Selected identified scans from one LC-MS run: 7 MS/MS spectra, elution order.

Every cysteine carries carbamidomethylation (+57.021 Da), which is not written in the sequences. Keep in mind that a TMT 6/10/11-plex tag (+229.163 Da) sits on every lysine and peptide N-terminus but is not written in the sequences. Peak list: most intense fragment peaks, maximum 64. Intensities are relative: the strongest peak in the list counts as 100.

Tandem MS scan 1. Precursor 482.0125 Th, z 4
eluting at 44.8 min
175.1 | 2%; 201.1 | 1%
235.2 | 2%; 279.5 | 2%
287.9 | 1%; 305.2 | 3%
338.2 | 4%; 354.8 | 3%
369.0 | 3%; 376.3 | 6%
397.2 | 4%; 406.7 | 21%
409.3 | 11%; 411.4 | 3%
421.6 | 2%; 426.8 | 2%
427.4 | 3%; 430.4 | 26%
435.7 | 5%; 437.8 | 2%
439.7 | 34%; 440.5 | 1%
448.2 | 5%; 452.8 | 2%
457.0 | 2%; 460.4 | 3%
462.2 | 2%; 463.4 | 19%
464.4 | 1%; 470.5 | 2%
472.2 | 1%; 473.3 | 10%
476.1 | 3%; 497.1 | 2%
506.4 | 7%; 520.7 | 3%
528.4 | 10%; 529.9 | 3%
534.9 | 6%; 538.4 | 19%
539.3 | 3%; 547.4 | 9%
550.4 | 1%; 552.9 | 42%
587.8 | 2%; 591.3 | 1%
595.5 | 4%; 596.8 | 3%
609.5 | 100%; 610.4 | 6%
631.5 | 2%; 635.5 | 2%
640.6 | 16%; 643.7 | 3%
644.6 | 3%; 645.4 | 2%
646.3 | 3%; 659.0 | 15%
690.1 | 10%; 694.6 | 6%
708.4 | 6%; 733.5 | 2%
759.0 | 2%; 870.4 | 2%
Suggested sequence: SMVVSHPHLVAEAYR
Match confidence: high
Bond coverage: 11 of 14 | Taxon: Homo sapiens | Precursor neutral mass: 1924.021 Da
Peak identities:
- 305.2: y5 2+
- 338.2: y2
- 354.8: y6 2+
- 406.7: b9 3+
- 409.3: y3
- 411.4: y7 2+
- 439.7: b10 3+
- 448.2: b2
- 463.4: b11 3+
- 528.4: y9 2+
- 538.4: y4
- 539.3: y4 isotope
- 547.4: b3
- 552.9: b8 2+
- 609.5: b9 2+ or y5
- 640.6: y11 2+
- 646.3: b4
- 659.0: b10 2+
- 690.1: y12 2+
- 694.6: b11 2+
- 708.4: y6
- 733.5: b5
- 759.0: b12 2+
- 870.4: b6

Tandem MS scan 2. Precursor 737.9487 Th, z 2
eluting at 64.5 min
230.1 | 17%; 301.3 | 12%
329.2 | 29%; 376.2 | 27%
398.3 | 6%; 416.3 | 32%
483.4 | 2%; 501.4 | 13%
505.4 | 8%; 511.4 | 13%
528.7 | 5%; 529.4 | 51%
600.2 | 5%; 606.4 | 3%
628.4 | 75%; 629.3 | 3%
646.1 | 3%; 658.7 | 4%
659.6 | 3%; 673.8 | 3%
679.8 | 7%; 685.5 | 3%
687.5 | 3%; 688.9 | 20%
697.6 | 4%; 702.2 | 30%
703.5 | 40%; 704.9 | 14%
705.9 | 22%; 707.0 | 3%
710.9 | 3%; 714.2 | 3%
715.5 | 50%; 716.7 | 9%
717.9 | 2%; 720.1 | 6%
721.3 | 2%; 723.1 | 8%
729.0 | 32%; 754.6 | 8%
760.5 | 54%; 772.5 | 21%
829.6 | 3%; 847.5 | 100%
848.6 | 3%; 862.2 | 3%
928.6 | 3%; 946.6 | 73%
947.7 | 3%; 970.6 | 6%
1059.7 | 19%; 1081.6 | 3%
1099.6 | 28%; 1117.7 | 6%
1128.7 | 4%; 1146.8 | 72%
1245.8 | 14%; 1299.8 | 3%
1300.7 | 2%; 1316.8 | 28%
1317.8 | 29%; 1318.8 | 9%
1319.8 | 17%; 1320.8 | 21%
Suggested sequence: VSIVSGPTEK
Match confidence: high
Bond coverage: 9 of 9 | Taxon: Homo sapiens | Precursor neutral mass: 1473.883 Da
Peak identities:
- 301.3: a1
- 329.2: b1
- 376.2: y1
- 398.3: b2-H2O
- 416.3: b2
- 501.4: a3
- 505.4: y2
- 511.4: b3-H2O
- 529.4: b3
- 606.4: y3
- 628.4: b4
- 629.3: b4 isotope
- 685.5: y4-H2O
- 687.5: a5
- 697.6: b5-H2O
- 703.5: y4
- 715.5: b5
- 716.7: b5 isotope
- 729.0: p-H2O 2+
- 754.6: b6-H2O
- 760.5: y5
- 772.5: b6
- 829.6: y6-H2O
- 847.5: y6
- 848.6: y6 isotope
- 928.6: y7-H2O
- 946.6: y7
- 947.7: y7 isotope
- 970.6: b8
- 1059.7: y8
- 1081.6: b9-H2O
- 1099.6: b9
- 1128.7: y9-H2O
- 1146.8: y9

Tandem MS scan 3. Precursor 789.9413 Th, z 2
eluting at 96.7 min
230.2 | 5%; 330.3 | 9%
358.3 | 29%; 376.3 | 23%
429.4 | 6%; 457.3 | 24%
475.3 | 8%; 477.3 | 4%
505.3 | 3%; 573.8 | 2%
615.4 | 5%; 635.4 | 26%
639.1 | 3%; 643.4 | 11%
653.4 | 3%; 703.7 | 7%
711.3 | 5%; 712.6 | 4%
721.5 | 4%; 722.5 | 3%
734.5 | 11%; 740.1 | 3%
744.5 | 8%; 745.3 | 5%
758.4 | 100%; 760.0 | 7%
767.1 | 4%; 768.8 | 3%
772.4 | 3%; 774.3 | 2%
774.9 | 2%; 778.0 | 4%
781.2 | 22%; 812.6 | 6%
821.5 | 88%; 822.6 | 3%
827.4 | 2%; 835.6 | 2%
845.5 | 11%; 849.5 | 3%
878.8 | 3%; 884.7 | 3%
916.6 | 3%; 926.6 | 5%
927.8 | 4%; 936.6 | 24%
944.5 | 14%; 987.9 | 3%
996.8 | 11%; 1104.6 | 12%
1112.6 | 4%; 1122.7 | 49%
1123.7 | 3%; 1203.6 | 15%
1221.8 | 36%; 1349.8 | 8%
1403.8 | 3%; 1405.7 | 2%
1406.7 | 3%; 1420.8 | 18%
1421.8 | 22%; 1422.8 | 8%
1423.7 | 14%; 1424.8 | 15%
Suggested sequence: QVWDSVCVK
Match confidence: high
Bond coverage: 8 of 8 | Taxon: Homo sapiens | Precursor neutral mass: 1577.868 Da
Peak identities:
- 330.3: a1
- 358.3: b1
- 376.3: y1
- 429.4: a2
- 457.3: b2
- 475.3: y2
- 615.4: a3
- 635.4: y3
- 643.4: b3
- 734.5: y4
- 758.4: b4
- 781.2: p-H2O 2+
- 821.5: y5
- 822.6: y5 isotope
- 827.4: b5-H2O
- 845.5: b5
- 916.6: a6
- 926.6: b6-H2O
- 936.6: y6
- 944.5: b6
- 1104.6: b7
- 1122.7: y7
- 1123.7: y7 isotope
- 1203.6: b8
- 1221.8: y8

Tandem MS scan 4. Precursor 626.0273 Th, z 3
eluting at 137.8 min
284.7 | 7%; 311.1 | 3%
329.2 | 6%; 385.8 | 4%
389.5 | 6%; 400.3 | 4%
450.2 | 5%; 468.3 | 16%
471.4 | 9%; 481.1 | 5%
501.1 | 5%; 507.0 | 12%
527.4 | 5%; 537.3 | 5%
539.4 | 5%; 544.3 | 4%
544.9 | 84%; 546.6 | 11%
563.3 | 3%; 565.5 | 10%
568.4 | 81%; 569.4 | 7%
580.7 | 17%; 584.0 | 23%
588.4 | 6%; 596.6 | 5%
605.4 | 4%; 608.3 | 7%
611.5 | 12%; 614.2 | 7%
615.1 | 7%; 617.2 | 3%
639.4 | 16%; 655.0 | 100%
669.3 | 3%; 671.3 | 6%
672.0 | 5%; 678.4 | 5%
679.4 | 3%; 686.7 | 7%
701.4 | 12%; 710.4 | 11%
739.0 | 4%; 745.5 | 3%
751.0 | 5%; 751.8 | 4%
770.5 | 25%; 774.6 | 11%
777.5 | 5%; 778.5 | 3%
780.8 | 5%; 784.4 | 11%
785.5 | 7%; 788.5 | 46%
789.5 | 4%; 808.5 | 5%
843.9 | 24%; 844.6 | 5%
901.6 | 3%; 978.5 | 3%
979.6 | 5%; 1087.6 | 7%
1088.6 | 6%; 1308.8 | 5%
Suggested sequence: MVQLSPPALAAPAAPGR
Match confidence: high
Bond coverage: 9 of 16 | Taxon: Homo sapiens | Precursor neutral mass: 1875.060 Da
Peak identities:
- 284.7: y6 2+
- 329.2: y3
- 400.3: y4
- 471.4: y5
- 527.4: b8 2+
- 544.9: y12 2+
- 568.4: y6
- 569.4: y6 isotope
- 584.0: b9 2+
- 639.4: y7
- 655.0: b11 2+
- 701.4: b4
- 710.4: y8
- 739.0: b13 2+
- 770.5: b5-H2O
- 774.6: b14 2+
- 788.5: b5
- 789.5: b5 isotope
- 1308.8: b11

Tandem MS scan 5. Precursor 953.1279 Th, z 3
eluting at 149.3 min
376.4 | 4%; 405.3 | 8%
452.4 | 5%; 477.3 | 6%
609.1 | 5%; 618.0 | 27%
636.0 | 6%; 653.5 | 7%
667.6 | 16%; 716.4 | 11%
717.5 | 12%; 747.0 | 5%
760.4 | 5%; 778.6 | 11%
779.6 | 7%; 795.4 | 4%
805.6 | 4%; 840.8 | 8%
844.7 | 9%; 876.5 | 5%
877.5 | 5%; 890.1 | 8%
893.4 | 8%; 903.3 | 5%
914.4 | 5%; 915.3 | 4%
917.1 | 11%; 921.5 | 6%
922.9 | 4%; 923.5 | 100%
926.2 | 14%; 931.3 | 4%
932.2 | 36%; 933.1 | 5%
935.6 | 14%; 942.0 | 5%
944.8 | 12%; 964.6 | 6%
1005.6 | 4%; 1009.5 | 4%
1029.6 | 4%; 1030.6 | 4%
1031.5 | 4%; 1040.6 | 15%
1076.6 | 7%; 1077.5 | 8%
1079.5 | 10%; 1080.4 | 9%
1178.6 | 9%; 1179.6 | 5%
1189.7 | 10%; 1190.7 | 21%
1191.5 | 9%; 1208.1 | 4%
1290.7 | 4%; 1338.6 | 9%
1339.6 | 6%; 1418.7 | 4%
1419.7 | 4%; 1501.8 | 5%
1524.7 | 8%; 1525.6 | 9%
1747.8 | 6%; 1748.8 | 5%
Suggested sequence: LGTYM[+15.9949]GHTGAVWCVDADWDTK
Match confidence: high
Bond coverage: 11 of 20 | Taxon: Homo sapiens | Precursor neutral mass: 2856.362 Da
Peak identities:
- 376.4: y1
- 477.3: y2
- 618.0: b10 2+
- 667.6: b11 2+
- 778.6: y4
- 779.6: y4 isotope
- 840.8: b13 2+
- 890.1: b14 2+
- 893.4: y5
- 964.6: y6
- 1005.6: b7
- 1031.5: b17-H2O 2+
- 1040.6: b17 2+
- 1079.5: y7
- 1178.6: y8
- 1179.6: y8 isotope
- 1338.6: y9
- 1339.6: y9 isotope
- 1501.8: b12-H2O
- 1524.7: y10
- 1525.6: y10 isotope

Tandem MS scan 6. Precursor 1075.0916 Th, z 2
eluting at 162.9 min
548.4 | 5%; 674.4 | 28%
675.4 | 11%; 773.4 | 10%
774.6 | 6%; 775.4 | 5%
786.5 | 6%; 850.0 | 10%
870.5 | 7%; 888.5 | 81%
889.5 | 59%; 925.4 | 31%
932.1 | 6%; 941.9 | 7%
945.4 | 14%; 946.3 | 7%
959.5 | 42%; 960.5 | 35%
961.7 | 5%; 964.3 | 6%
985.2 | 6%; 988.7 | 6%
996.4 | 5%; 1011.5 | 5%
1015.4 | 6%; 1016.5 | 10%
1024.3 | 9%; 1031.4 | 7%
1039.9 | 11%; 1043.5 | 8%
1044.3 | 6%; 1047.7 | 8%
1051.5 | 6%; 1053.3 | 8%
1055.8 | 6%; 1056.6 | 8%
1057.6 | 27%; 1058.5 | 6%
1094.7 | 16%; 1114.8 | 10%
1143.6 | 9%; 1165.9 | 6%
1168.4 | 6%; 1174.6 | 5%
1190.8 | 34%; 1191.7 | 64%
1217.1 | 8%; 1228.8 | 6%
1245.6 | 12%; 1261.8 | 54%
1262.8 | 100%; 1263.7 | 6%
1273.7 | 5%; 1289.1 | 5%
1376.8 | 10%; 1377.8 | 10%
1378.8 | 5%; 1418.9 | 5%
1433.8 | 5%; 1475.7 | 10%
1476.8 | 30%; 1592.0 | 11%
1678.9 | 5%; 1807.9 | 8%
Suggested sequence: LSEDVDAPPPLGGAELALR
Match confidence: fairly high
Bond coverage: 6 of 18 | Taxon: Homo sapiens | Precursor neutral mass: 2148.169 Da
Peak identities:
- 674.4: b4
- 675.4: b4 isotope
- 773.4: b5
- 774.6: b5 isotope
- 786.5: y8
- 870.5: b6-H2O
- 888.5: b6
- 889.5: b6 isotope
- 959.5: b7
- 1056.6: b8
- 1190.8: y12
- 1261.8: y13
- 1376.8: y14
- 1377.8: y14 isotope
- 1475.7: y15

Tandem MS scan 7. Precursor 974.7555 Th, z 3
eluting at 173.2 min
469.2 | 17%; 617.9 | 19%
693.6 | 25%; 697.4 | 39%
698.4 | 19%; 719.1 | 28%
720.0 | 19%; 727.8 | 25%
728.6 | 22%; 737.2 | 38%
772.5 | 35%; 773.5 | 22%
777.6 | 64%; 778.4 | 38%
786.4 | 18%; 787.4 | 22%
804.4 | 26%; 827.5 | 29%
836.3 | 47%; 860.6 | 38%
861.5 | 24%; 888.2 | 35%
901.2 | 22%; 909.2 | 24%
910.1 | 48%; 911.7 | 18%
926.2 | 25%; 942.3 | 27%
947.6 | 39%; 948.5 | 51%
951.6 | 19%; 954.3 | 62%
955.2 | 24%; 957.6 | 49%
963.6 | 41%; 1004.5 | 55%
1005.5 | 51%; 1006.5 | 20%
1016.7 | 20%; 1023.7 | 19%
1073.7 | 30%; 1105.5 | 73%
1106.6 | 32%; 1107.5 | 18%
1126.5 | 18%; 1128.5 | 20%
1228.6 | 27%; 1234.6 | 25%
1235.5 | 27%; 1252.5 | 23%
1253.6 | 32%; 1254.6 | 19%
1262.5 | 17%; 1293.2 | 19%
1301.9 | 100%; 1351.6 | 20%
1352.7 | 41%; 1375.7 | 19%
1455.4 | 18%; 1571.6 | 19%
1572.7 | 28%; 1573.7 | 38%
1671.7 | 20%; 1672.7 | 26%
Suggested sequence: FECCWNGSDSVVM[+15.9949]TGSYNNFFR
Match confidence: fairly high
Bond coverage: 9 of 21 | Taxon: Homo sapiens | Precursor neutral mass: 2921.245 Da
Peak identities:
- 469.2: y3
- 697.4: y5
- 698.4: y5 isotope
- 777.6: b11-H2O 2+
- 786.4: b11 2+
- 836.3: b12 2+
- 860.6: y6
- 861.5: y6 isotope
- 947.6: y7
- 1004.5: y8
- 1105.5: y9
- 1106.6: y9 isotope
- 1126.5: b6
- 1234.6: y10-H2O
- 1235.5: y10-NH3
- 1252.5: y10 or b8-H2O
- 1351.6: y11
- 1571.6: b11

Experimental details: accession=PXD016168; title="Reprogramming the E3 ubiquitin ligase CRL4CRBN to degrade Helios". Sample from Homo sapiens. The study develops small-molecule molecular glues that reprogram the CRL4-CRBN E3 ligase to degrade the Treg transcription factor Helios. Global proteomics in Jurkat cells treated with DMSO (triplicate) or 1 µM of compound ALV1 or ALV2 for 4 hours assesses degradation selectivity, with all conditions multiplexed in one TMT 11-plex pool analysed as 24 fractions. Experimental condition: run type: fraction series; strain: Jurkat; material: cells; health: T-cell acute lymphoblastic leukemia cell line; time: 4 hours; tmt channels: vehicle (DMSO) x3, ALV1 1 µM, ALV2 1 µM; fraction: 9. The digesting enzyme was trypsin. Note that the data were acquired on Orbitrap Fusion Lumos with CID fragmentation. Fragment m/z values are accurate only to about 0.5.